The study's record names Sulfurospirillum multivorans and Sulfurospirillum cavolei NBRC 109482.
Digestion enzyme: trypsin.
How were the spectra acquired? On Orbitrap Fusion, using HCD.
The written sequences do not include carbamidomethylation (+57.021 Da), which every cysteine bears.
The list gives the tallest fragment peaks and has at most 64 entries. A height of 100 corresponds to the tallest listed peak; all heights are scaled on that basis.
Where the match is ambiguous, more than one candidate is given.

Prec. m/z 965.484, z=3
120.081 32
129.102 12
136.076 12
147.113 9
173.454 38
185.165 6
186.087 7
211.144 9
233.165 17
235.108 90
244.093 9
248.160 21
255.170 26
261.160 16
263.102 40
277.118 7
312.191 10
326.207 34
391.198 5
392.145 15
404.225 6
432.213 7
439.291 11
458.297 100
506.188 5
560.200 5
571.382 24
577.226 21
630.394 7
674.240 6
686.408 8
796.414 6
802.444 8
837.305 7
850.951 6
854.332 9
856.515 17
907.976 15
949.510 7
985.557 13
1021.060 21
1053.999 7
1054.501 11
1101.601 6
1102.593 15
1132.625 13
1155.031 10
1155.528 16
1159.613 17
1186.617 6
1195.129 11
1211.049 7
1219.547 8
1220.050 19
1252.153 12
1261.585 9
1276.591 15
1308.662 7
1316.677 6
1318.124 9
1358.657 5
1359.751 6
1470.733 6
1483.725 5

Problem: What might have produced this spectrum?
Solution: DFENANYILNFGHNLFEGLDIPLTK
Reliability: almost certain, 99%

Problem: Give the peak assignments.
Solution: y1 (147.113), y2 (248.160), y4 (458.297), y5 (571.382), y6 (686.408), y8 (856.515), y9 (985.557), y10 (1132.625), y12 (1359.751), y15++ (850.951), y16++ (907.976), y18++ (1021.060), y19++ (1102.593), y20++ (1159.613), y21++ (1195.129), y22++ (1252.153), y23++ (1316.677), b2 (263.102), b3 (392.145), b4 (506.188), b5 (577.226), b7 (854.332), y1-H2O (129.102), y21-NH3++ (1186.617), b5-NH3 (560.200), b6-NH3 (674.240), b7-NH3 (837.305), a2 (235.108), internal NA (186.087), internal IP (211.144), internal LF-CO (233.165), internal EN (244.093), internal LF (261.160), internal FE (277.118), internal PLT (312.191), internal NYI (391.198), F immonium (120.081), Y immonium (136.076)

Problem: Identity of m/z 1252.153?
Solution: That's y22++ at m/z 1252.153, in other words the last 22 residues (NANYILNFGHNLFEGLDIPLTK), charge 2+.

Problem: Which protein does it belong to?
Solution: Polysulfide reductase-like protein, subunit A (SMUL_0346, A0AA86DX58, Sulfurospirillum multivorans), residues 192 to 216.

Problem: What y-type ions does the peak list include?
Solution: y1, y2, y4, y5, y6, y8, y9, y10, y12, y15, y16, y18, y19, y20, y21, y22 and y23.